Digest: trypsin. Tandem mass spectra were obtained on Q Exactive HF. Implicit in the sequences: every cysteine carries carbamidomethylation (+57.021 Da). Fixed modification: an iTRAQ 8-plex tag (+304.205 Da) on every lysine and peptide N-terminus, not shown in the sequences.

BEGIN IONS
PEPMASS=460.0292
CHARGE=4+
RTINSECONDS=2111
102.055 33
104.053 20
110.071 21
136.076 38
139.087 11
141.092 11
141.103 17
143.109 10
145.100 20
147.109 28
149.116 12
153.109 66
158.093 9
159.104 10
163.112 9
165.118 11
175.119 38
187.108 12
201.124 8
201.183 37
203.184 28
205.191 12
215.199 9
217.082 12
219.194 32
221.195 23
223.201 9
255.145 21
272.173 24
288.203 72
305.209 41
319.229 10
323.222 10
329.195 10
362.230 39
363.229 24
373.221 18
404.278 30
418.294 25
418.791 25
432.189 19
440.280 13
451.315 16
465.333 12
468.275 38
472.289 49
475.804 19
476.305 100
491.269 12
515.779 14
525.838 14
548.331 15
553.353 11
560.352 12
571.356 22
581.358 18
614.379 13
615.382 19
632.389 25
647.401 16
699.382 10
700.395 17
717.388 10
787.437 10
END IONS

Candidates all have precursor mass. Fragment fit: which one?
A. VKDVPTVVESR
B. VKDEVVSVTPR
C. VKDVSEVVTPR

Answer: C (VKDVSEVVTPR). b and y ions matched in the spectrum: 6 for A, 7 for B and 11 for C.

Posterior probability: 99%
Explained peaks:
imm(E) 102.06
y1-NH3 158.09
y1 175.12
y2-NH3 255.15
y2 272.17
y3 373.22
b1 404.28
b2++ 418.79
y4 472.29
b3++ 476.31
b4++ 525.84
y5-H2O 553.35
b5-H2O++ 560.35
y5 571.36
internal KDV 647.40
y6 700.40
y7 787.44